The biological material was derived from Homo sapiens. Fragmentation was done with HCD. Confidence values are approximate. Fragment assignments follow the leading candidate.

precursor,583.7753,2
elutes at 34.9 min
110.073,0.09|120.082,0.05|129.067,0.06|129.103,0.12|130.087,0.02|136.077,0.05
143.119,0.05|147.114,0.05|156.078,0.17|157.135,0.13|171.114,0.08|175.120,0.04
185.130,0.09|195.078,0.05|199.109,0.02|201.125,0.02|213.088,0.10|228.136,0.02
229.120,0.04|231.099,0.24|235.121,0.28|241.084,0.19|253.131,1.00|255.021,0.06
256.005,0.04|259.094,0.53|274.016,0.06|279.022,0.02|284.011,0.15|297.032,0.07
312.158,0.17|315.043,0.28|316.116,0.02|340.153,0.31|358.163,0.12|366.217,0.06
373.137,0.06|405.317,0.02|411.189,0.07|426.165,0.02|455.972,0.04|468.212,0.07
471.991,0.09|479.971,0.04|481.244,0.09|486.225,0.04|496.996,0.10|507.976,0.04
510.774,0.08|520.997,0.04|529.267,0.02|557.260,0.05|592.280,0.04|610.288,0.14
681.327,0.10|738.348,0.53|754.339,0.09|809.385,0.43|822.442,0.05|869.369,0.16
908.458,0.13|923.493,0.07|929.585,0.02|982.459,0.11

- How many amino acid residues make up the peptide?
  11 residues in total.

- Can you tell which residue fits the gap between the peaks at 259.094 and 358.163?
  With a residue mass of 99.068, valine (V) matches the gap of 99.069.

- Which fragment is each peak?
  253.131  y2
259.094  b2
738.348  y7
809.385  y8
340.153  b3-18
235.121  y2-18
231.099  a2
241.084  b2-18
156.078  y1
610.288  y5
908.458  y9
358.163  b3
681.327  y6
481.244  y4
110.073  Imm-H
171.114  int(VA)
411.189  b4-18
468.212  b5-18
373.137  int(GAED)
129.067  int(AG)
366.217  y3
557.260  b6
143.119  int(VA-28)
486.225  b5
592.280  y5-18
229.120  int(EV)
201.125  int(EV-28)
228.136  int(VAG)
529.267  a6
316.116  int(AED)

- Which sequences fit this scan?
  EEVAGAEDLPH [confident]

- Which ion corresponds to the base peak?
  Ion: y2. m/z: 253.131. Corresponds to the last 2 residues (PH), charge 1+.